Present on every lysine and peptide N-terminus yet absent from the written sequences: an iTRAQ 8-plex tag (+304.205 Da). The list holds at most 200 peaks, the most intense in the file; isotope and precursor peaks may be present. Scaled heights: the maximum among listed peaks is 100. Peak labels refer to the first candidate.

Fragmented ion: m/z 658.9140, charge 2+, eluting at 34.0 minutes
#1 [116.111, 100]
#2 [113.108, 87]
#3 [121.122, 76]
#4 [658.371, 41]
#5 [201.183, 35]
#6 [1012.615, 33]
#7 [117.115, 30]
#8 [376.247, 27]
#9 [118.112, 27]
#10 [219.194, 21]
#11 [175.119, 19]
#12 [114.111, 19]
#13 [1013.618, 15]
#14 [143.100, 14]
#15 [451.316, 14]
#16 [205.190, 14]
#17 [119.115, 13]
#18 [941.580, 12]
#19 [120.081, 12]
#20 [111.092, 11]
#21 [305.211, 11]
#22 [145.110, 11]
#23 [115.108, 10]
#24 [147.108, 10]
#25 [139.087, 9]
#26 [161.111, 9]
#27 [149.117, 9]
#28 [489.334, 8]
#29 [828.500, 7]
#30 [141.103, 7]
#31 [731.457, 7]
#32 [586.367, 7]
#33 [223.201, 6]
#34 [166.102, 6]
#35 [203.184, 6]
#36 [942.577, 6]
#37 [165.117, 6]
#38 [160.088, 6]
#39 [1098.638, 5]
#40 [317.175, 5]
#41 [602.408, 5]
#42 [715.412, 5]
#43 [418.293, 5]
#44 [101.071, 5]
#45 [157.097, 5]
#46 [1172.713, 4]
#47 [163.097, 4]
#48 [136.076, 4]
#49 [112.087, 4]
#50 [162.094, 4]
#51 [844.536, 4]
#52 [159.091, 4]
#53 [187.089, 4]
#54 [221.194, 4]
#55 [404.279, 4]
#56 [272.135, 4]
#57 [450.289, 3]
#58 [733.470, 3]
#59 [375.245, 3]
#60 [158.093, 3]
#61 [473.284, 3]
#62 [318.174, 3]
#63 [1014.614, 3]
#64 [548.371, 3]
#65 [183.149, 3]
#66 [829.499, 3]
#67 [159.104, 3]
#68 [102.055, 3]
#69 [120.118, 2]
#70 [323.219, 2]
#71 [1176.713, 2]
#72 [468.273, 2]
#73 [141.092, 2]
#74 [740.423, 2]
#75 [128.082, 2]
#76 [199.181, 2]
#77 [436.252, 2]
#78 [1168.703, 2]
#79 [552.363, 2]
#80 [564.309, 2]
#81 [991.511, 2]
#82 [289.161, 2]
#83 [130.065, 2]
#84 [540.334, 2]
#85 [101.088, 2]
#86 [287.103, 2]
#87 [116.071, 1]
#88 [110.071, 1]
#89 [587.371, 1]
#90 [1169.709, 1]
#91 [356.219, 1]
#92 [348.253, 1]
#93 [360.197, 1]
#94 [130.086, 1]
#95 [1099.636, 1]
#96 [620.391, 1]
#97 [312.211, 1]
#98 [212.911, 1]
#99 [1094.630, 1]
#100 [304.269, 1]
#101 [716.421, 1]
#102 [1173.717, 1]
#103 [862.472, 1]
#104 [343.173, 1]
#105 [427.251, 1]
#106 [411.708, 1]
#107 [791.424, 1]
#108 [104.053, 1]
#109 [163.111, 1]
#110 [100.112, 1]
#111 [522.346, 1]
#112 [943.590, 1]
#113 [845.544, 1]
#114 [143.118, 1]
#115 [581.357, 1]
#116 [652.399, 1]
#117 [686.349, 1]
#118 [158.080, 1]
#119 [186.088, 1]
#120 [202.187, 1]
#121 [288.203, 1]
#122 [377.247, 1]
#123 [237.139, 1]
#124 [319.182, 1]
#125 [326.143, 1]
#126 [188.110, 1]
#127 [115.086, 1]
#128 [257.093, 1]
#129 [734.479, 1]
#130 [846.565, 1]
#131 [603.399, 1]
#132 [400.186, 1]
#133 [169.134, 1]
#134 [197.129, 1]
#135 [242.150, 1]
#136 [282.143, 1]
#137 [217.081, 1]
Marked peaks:
175.119: y(1)
289.161: y(2)
360.197: y(3)
473.284: y(4)
586.367: y(5)
715.412: y(6)
828.500: y(7)
941.580: y(8)
376.247: b(1)
489.334: b(2)
602.408: b(3)
731.457: b(4)
844.536: b(5)
158.093: y(1)-NH3
272.135: y(2)-NH3
343.173: y(3)-NH3
348.253: a(1)
356.219: internal IIE
102.055: imm(E)
112.087: imm(R-NH3)
305.211: whole tag
113.108: reporter ion
114.111: reporter ion
115.108: reporter ion
116.111: reporter ion
117.115: reporter ion
118.112: reporter ion
119.115: reporter ion
120.118: reporter ion
121.122: reporter ion
377.247: b(1) 13C
587.371: y(5) 13C
716.421: y(6) 13C
829.499: y(7) 13C
845.544: b(5) 13C
942.577: y(8) 13C
Proposed peptide: AIIEILANR - 99%
Molecular formula: C52[13C]7H105N16[15N]O16
Theoretical neutral mass: 1315.8130 Da
Precursor neutral mass: 1315.813 Da
Order taken from the database: none

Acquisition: Sampled organism(s): Acanthochromis polyacanthus. Proteolytic enzyme: trypsin. What were the spectra measured on? Q Exactive HF.